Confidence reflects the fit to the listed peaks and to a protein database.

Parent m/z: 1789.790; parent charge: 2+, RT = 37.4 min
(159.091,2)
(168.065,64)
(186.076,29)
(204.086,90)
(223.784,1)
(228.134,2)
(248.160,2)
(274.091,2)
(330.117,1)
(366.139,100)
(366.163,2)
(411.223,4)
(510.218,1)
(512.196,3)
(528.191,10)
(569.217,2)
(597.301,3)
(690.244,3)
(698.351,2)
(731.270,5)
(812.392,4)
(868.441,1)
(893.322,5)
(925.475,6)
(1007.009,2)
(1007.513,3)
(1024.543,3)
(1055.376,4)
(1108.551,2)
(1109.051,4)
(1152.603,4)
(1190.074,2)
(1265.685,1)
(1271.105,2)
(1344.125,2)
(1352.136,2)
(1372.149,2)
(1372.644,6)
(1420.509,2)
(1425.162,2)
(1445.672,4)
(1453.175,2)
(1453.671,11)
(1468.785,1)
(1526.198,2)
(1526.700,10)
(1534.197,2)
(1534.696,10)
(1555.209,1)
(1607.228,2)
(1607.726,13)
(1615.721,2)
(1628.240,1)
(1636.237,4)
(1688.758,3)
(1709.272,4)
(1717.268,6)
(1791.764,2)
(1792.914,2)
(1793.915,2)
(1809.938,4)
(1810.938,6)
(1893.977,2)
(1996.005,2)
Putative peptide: LN[Glycan:HexNAc4Hex5Fuc1]DTTLQVLNTWYTK
Match probability: 0.90
PTMs: an N-glycan of composition HexNAc4Hex5Fuc1 on N2 | Backbone bonds with an ion: 10 of 14 | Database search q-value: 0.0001 | Neutral mass: 3577.565 Da | Order not fixed by the main ion series: L1-N2, D3-T5, T14-K15
Explained peaks: 159.091 (Imm-W), 168.065 (HexNAc-2H2O), 186.076 (HexNAc-H2O), 204.086 (HexNAc), 228.134 (b2), 248.160 (y2), 366.139 (HexHexNAc), 411.223 (y3), 512.196 (HexHexNAcFuc), 528.191 (Hex2HexNAc), 597.301 (y4), 698.351 (y5), 812.392 (y6), 868.441 (b8-NH3), 925.475 (y7), 1007.009 (Y1++), 1007.513 (y8-NH3), 1024.543 (y8), 1108.551 (Y2++), 1109.051 (Y2++ iso1), 1152.603 (y9), 1265.685 (y10), 1809.938 (Y0), 1810.938 (Y0 iso1)

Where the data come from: The protease used was trypsin. Ions fragmented via HCD.